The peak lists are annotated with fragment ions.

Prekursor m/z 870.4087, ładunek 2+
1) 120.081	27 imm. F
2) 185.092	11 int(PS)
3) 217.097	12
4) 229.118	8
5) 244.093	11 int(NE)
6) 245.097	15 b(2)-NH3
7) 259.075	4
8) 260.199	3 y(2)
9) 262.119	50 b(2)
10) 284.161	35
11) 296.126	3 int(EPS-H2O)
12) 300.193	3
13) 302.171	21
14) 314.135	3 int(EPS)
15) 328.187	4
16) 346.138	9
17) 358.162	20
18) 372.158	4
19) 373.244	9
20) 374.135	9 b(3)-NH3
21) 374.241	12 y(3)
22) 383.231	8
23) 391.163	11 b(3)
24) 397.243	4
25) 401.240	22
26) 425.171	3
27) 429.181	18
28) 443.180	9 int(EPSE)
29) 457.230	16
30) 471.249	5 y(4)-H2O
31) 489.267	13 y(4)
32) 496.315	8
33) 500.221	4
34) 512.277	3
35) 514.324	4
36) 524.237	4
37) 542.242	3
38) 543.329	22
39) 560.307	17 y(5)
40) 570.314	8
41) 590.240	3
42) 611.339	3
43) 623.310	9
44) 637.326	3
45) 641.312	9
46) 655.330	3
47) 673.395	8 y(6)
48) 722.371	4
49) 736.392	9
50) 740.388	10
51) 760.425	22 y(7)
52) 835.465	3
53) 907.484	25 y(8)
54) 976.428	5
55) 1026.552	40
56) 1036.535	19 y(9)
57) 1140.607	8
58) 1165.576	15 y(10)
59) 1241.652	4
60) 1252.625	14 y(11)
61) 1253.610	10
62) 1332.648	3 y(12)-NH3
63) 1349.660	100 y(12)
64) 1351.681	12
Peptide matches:
* FNEPSEEFSLADNIK - 99%
Modified residues: none
Chemical formula: C77H114N18O28
Calculated monoisotopic mass: 1738.8050 Da
Backbone bonds with an ion: 12 of 14
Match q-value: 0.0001
Source protein: 3-hydroxyisobutyryl-CoA hydrolase, mitochondrial (LOC113501448, A0A7E5WCM0)
Organism: Trichoplusia ni
Precursor neutral mass: 1738.803 Da

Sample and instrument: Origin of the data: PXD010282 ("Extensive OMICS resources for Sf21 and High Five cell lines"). The study covers Spodoptera frugiperda and Trichoplusia ni. Recorded for this sample: strain: High Five; material: cells; extract: tryptic peptides, high pH reversed-phase prefractionated; method: MaxQuant Andromeda peak list, HCD FTMS. The enzyme used for digestion was trypsin. The peak lists were processed by MaxQuant, which moves fragments of known charge to their 1+ m/z.